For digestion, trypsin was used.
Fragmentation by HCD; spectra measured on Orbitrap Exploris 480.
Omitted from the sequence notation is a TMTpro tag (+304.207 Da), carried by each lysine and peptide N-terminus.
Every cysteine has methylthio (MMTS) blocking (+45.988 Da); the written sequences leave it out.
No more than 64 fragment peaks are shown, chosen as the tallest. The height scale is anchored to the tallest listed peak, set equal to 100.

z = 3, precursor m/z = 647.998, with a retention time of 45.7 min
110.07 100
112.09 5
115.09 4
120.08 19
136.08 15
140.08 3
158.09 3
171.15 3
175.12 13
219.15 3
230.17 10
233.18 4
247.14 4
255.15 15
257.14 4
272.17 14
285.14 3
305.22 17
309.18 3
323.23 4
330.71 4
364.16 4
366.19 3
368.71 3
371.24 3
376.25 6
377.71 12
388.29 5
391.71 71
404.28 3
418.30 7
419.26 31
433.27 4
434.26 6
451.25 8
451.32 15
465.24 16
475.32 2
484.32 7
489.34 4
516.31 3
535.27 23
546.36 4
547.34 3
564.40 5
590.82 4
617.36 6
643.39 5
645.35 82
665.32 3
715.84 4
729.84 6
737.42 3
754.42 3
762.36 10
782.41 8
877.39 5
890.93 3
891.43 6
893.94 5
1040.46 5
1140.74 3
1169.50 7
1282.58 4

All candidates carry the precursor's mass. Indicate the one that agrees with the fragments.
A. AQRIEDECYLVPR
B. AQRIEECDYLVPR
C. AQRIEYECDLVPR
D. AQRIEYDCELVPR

D

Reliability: 0.99
Peaks accounted for:
112.09	Imm-R-17
136.08	Imm-Y
158.09	y1-17
175.12	y1
255.15	y2-17
272.17	y2
305.22	cleaved tag
330.71	b3^2
371.24	y3
376.25	b1
484.32	y4
590.82	b7^2
643.39	b3-17
665.32	b8^2
729.84	b9^2
762.36	y6
877.39	y7
1040.46	y8
1169.50	y9
1282.58	y10